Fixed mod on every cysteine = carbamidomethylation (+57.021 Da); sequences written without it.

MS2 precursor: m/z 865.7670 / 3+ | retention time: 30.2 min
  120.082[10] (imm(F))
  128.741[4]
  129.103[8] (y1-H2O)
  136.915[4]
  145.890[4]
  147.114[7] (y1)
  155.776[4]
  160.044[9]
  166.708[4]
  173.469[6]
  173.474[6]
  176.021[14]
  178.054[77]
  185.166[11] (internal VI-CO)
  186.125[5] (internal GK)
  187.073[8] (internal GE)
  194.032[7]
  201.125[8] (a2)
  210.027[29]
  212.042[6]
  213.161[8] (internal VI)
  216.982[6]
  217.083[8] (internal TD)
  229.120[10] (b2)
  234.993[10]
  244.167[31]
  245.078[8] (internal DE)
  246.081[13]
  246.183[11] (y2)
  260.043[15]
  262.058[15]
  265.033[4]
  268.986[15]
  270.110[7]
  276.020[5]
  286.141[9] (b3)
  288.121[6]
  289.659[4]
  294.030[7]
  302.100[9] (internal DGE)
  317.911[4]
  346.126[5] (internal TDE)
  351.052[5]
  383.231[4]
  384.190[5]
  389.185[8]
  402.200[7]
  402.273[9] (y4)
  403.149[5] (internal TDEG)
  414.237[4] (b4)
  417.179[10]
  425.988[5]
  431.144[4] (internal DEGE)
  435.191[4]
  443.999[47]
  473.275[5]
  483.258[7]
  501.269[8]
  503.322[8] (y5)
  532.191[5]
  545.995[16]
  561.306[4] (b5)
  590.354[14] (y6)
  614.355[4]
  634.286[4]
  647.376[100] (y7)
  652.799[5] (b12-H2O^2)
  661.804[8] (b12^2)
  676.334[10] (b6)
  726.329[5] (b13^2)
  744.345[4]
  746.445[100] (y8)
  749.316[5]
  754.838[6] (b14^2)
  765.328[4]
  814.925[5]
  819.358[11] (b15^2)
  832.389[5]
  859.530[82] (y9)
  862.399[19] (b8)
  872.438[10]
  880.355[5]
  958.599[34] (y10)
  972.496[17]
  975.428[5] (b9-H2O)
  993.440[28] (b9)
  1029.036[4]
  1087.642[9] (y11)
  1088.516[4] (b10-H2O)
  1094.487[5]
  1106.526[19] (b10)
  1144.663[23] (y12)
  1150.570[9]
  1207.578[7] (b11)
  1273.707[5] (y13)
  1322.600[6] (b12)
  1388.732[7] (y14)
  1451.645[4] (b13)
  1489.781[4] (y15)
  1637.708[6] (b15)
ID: IDGKFDGEMLTDEGEVIVGSTGVVK (confident, 99%)
Mods: none
Formula: C112H183N27O41S
Matched intensity: 56%
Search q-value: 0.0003
Observed mass: 2594.279 Da
Order not fixed by the main ion series: I1-D2, G7-E8, G22-V23

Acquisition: Species of origin: Candidatus Kuenenia stuttgartensis. The sample: run type: fraction series; strain: CSTR1; material: cell extract; extract: size exclusion fraction F3 (0.5 mL); fraction: F3. The proteins had been digested by trypsin. Instrument used: Orbitrap Fusion. Fragmentation used: HCD.